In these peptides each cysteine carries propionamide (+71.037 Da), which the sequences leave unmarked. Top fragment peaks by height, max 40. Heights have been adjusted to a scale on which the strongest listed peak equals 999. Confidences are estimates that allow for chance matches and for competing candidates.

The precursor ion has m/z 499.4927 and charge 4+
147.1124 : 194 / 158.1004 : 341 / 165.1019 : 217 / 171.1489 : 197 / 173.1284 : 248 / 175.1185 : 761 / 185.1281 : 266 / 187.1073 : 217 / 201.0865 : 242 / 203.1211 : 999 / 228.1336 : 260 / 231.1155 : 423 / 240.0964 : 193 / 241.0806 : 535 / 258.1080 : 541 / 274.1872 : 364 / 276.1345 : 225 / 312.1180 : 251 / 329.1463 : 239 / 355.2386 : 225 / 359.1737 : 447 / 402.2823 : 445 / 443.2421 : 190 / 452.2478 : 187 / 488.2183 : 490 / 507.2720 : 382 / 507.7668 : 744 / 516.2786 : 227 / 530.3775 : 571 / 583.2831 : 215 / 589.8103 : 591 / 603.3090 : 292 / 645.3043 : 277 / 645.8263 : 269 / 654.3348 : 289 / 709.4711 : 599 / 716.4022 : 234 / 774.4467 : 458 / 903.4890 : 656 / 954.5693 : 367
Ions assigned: 175.1185 y1 +R, 274.1872 y2 +V, 402.2823 y3 +K, 530.3775 y4 +K, 774.4467 y6 +ED, 903.4890 y7 +E, 452.2478 y7²⁺, 516.2786 y8²⁺ +Q, 589.8103 y9²⁺ +F, 654.3348 y10²⁺ +E, 231.1155 b2 +MV, 359.1737 b3 +Q, 488.2183 b4 +E, 443.2421 y7-H2O²⁺, 507.2720 y8-H2O²⁺, 507.7668 y8-NH3²⁺, 645.8263 y10-NH3²⁺, 203.1211 a2, 201.0865 internal EA, 228.1336 internal VQ, 240.0964 internal QE-H2O, 258.1080 internal QE, 276.1345 internal FQ, 329.1463 internal QEA
What it could be:
1. MVQEAEEFQEEDKKVR | secure, 99%
Modifications: none; Formula: C84H135N23O31S; Calculated mass: 1993.9415 Da; Error: +0.1 ppm; Share of listed intensity explained: 69%; Bonds covered: 12 of 15; Protein match: Uncharacterized protein (PANT1444_LOCUS8548, A0A7S0EII7); Protein positions: 558-573; Order not shown by the fragments: M1-V2, A5-E6, E11-D12

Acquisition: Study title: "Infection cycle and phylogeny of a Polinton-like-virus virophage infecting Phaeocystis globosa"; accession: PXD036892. Conditions of this sample: method: Q Exactive HF. The digestion used trypsin. For these spectra the fragmentation method was HCD.